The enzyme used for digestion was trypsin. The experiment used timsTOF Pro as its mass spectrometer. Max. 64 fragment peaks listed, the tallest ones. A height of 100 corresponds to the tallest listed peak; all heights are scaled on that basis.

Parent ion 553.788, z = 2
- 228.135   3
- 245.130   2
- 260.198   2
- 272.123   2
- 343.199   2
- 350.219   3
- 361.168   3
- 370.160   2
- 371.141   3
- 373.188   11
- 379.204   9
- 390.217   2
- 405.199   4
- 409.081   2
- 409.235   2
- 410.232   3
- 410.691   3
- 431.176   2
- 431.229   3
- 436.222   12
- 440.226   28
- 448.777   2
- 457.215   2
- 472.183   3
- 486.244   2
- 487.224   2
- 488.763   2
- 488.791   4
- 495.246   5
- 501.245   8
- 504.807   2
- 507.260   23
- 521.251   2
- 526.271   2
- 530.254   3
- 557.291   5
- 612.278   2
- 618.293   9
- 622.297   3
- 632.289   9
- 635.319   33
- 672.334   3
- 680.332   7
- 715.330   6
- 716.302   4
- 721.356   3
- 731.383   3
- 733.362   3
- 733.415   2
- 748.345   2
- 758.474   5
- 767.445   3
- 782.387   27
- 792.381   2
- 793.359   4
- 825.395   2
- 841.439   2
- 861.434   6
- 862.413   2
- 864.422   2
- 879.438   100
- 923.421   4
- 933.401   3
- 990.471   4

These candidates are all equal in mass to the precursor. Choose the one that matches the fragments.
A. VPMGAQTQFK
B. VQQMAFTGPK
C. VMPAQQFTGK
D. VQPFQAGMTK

Option D, VQPFQAGMTK. Ion types: b and y; matched: 0 for A, 4 for B, 0 for C and 8 for D.

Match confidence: 0.99
Labelled peaks: {"879.438": "y8", "635.319": "y6", "440.226": "y8++", "782.387": "y7", "507.260": "y5", "436.222": "y4", "373.188": "internal QPF", "632.289": "internal PFQAGM", "618.293": "y6-NH3", "379.204": "y3", "501.245": "internal QPFQ", "861.434": "y8-H2O", "495.246": "y9-H2O++", "990.471": "y9-NH3", "228.135": "b2", "245.130": "y5-H2O++", "862.413": "y8-NH3"}